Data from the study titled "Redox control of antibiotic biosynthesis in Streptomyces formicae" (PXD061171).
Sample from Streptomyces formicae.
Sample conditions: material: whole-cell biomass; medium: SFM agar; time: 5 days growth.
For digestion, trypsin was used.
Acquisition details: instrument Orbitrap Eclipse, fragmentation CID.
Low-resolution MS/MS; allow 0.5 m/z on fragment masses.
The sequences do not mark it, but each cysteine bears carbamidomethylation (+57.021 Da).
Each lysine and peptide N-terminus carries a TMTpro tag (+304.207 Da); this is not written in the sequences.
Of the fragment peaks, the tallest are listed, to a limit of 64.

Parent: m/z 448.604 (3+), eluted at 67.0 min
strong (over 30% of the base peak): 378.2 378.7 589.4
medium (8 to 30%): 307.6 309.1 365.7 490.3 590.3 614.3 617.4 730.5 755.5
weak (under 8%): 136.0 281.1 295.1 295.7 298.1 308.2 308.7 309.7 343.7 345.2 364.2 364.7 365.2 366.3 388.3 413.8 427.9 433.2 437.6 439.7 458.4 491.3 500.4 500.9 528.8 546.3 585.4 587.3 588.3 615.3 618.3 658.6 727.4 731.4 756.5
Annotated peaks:
ion	m/z
y3 +GLR	345.2
y4 +L	458.4
y5 +E	587.3
y7 +PA	755.5
y7(2+)	378.2
b2 +AG	433.2
b3 +G	490.3
b4 +V	589.4
b5(2+) +P	343.7
b8(2+) +AEL	500.4
b3 isotope	491.3
b4 isotope	590.3
y7 isotope	756.5
Proposed sequence: AGGVPAELGLR (0.99)
Mods: only the fixed ones; Chemical formula: C53[13C]7H103N15[15N]2O17; Theoretical neutral mass: 1342.7893 Da; Bond coverage: 7 of 10; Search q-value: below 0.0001; Source protein: 3-hydroxyisobutyrate dehydrogenase (KY5_7617, A0A291QMI1); Location: 260-270; Protein's organism: Streptomyces formicae; Precursor neutral mass: 1342.790 Da